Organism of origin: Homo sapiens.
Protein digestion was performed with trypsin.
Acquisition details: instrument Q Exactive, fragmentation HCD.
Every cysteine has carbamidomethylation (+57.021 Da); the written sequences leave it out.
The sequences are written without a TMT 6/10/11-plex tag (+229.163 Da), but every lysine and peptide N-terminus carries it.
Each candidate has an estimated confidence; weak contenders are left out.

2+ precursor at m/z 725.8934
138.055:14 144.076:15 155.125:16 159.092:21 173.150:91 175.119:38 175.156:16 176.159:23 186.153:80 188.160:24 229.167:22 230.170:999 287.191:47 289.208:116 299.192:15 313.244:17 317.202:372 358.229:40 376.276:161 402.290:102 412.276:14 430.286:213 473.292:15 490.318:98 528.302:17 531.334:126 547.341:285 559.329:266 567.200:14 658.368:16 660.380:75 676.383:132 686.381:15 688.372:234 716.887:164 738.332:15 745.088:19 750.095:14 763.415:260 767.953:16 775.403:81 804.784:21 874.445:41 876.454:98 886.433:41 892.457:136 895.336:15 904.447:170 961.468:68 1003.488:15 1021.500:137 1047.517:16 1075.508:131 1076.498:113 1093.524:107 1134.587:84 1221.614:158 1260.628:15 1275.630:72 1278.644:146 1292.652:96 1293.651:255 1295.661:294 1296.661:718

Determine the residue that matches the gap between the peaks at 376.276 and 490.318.
For a gap of 114.042, the match is asparagine (N), with residue mass 114.043.

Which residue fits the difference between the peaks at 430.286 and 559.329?
A gap of 129.043 fits glutamate (E), residue mass 129.043.

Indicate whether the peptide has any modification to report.
No, nothing to report.

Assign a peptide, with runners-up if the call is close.
SLEESEGNK
Assignment confidence: 99%

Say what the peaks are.
mz,ion
230.170,cleaved tag
317.202,b1
547.341,y3
559.329,b3
763.415,y5
688.372,b4
430.286,b2
904.447,b6
716.887,p-H2O^2+
376.276,y1
1021.500,y7
892.457,y6
676.383,y4
1075.508,b8
531.334,a3
289.208,a1
402.290,a2
490.318,y2
876.454,a6
1134.587,y8
775.403,b5
660.380,a4
961.468,b7
874.445,y6-H2O
886.433,b6-H2O
658.368,y4-H2O
1047.517,a8
1003.488,y7-H2O
473.292,y2-NH3
412.276,b2-H2O

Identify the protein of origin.
Cytoskeleton-associated protein 4 (CKAP4, Q07065), residues 275 to 283.